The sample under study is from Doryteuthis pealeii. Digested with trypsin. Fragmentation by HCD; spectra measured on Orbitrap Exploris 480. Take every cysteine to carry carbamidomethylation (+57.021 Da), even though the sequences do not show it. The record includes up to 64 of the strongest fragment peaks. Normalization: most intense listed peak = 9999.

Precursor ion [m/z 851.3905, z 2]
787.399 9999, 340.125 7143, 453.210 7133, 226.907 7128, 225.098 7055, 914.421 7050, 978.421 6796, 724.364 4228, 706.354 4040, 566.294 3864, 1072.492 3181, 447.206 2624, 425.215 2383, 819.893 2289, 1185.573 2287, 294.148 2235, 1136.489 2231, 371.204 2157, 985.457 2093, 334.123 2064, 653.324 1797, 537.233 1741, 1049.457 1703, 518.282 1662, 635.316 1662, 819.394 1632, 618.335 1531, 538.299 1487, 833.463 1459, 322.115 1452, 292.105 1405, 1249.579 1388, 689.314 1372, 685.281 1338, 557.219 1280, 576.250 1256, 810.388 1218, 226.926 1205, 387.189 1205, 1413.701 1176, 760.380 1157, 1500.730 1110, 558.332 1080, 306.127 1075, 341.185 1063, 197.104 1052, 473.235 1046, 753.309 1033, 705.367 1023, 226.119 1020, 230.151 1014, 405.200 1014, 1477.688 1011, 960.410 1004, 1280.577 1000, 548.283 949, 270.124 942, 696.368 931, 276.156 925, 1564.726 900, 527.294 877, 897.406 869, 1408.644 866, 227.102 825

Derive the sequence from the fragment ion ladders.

The neutral mass is 1700.766 Da for the 2+ precursor at m/z 851.3905.

For the y series, read from the C-terminus and start from water plus a proton (19.018):
y2 294.148: +275.130 = perhaps F + Q, or K + M(+15.99) (order unknown)
y4 537.233: +243.085 = perhaps D + Q, or E + N, or G + W (order unknown)
y6 753.309: +216.076 = perhaps D + T, or E + S (order unknown)
y8 978.421: +225.112 = perhaps P + Q (order unknown)
y9 1049.457: +71.036 = A
y10 1136.489: +87.032 = S
y11 1249.579: +113.090 = L/I
y13 1477.688: +228.109 = perhaps D + L/I, or E + V, or M + P (order unknown)
y14 1564.726: +87.038 = S
Intact peptide (MH+) less the final y ion: 137.05 = H

Start at 1.007 (a proton) and follow the b series from the N-terminus:
b2 225.098: +224.091 = perhaps H + S (order unknown)
b3 340.125: +115.027 = D
b4 453.210: +113.085 = L/I
b5 566.294: +113.084 = L/I
b6 653.324: +87.030 = S
b7 724.364: +71.040 = A
b 1280.577: +556.213 = a gap of unknown composition
b 1408.644: +128.067 = Q
What remains between the final b ion and the whole peptide (MH+, less water)? 275.12 = perhaps F + Q, or K + M(+15.99) (order unknown)

Joining the ladders at b 1280.577 and y 537.233: 115.03 = D

The steps fix HSDLLSA<225.112><216.076>DQ<275.130>, where a mass stands for residues that they leave open. Any L could be I.

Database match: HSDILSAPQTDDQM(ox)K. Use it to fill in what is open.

PQ weighs 225.111, for the gap of 225.112.
TD weighs 216.075, for the gap of 216.076.
M(ox)K weighs 275.130, for the gap of 275.130.
Calculated mass 1700.768 Da; observed 1700.766 Da.

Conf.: 99%
Fragment annotation:
340.125 → b3
453.210 → b4
225.098 → b2
914.421 → y8-CH4SO
978.421 → y8
724.364 → b7
706.354 → b7-H2O
566.294 → b5
1072.492 → y10-CH4SO
425.215 → a4
819.893 → precursor-CH4SO++ iso1
1185.573 → y11-CH4SO
294.148 → y2
1136.489 → y10
985.457 → y9-CH4SO
653.324 → b6
537.233 → y4
1049.457 → y9
635.316 → b6-H2O
819.394 → precursor-CH4SO++
538.299 → a5
322.115 → b3-H2O
1249.579 → y11
689.314 → y6-CH4SO
685.281 → int. PQTDDQ
557.219 → int. PQTDD
197.104 → a2
473.235 → y4-CH4SO
753.309 → y6
226.119 → int. PQ
230.151 → y2-CH4SO
1477.688 → y13
960.410 → y8-H2O
1280.577 → b12
548.283 → b5-H2O
696.368 → a7
1564.726 → y14
1408.644 → b13